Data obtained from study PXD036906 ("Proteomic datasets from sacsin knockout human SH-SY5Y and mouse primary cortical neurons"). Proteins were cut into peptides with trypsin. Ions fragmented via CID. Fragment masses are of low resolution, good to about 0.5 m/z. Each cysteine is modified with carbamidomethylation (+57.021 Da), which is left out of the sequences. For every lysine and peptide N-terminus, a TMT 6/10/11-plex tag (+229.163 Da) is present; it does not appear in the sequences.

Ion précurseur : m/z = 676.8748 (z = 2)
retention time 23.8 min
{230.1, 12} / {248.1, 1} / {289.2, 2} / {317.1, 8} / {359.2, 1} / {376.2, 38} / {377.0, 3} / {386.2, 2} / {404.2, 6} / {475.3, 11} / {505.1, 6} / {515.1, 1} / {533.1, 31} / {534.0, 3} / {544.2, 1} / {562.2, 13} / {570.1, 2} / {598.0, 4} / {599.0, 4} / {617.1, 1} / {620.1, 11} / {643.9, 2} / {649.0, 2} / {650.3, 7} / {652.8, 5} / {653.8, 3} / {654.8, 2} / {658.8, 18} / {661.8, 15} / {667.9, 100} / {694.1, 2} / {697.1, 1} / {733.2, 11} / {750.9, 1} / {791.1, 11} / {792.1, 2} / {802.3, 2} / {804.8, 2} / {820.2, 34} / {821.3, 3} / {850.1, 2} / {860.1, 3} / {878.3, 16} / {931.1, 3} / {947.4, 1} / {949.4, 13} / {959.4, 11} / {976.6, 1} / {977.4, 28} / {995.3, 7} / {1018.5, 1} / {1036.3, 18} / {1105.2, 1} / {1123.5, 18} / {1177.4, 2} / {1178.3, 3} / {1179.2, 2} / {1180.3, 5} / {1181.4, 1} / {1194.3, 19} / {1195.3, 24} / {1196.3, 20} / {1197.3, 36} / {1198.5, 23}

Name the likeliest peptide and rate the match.
SSESGNSVK
Posterior probability: 99%
Also possible: none

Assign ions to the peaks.
289.2 = a1+, 317.1 = b1+, 376.2 = y1+, 377.0 = y1+ M+1, 404.2 = b2+, 475.3 = y2+, 505.1 = a3+, 533.1 = b3+, 534.0 = b3+ M+1, 562.2 = y3+, 620.1 = b4+, 667.9 = prec-H2O++, 733.2 = y5+, 791.1 = b6+, 792.1 = b6+ M+1, 820.2 = y6+, 821.3 = y6+ M+1, 860.1 = b7-H2O+, 878.3 = b7+, 949.4 = y7+, 959.4 = b8-H2O+, 977.4 = b8+, 1036.3 = y8+

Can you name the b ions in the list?
b1, b2, b3, b4, b6, b7 and b8.

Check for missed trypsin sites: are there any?
Missed cleavages: none.

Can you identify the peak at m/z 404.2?
The peak at m/z 404.2 belongs to b2+, i.e. the first 2 residues (SS), charge 1+.